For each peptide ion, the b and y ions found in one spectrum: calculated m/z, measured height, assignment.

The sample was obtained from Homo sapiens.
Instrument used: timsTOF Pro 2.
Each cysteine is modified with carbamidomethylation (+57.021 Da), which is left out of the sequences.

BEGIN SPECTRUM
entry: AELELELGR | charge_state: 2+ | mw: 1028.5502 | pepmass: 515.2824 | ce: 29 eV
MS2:
201.087 [66] b2,
232.140 [104] y2,
314.171 [126] b3,
345.224 [173] y3,
443.214 [176] b4,
474.267 [218] y4,
556.298 [115] b5,
587.351 [617] y5,
685.340 [116] b6,
716.394 [1000] y6,
829.478 [659] y7,
958.520 [96] y8
END SPECTRUM

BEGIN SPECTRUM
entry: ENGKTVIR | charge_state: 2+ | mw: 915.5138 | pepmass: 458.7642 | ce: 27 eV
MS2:
288.203 [198] y2,
387.271 [299] y3,
488.319 [868] y4,
616.414 [401] y5,
673.436 [1000] y6,
742.409 [329] b7,
787.478 [245] y7
END SPECTRUM

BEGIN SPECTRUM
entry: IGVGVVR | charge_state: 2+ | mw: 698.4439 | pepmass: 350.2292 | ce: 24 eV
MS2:
274.187 [11] y2,
327.203 [59] b4,
430.277 [237] y4,
529.346 [137] y5,
586.367 [1000] y6
END SPECTRUM

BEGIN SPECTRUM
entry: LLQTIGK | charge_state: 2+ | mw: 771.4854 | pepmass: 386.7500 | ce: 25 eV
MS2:
204.134 [238] y2,
227.175 [219] b2,
317.218 [358] y3,
418.266 [202] y4,
456.282 [229] b4,
546.325 [1000] y5,
626.387 [361] b6,
659.409 [473] y6
END SPECTRUM

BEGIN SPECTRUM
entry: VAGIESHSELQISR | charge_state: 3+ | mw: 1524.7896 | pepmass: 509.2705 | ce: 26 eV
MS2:
341.218 [71] b4,
375.235 [52] y3,
485.259 [86] y8^2+,
503.294 [82] y4,
528.775 [102] y9^2+,
557.293 [77] b6,
593.297 [171] y10^2+,
616.378 [125] y5,
649.839 [98] y11^2+,
678.349 [1000] y12^2+,
713.868 [557] y13^2+,
745.420 [48] y6,
832.452 [34] y7,
969.511 [54] y8,
1023.511 [27] b10,
1056.543 [58] y9,
1185.586 [38] y10
END SPECTRUM

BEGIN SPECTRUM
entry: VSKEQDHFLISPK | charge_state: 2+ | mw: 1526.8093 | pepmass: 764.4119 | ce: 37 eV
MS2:
244.166 [449] y2,
315.203 [239] b3,
331.198 [1000] y3,
444.245 [514] b4,
444.282 [349] y4,
557.366 [725] y5,
572.304 [523] b5,
687.331 [789] b6,
704.434 [495] y6,
824.390 [395] b7,
841.493 [92] y7,
956.520 [119] y8,
971.458 [679] b8,
1084.542 [211] b9,
1084.579 [413] y9,
1197.626 [321] b10,
1213.621 [404] y10,
1284.658 [376] b11
END SPECTRUM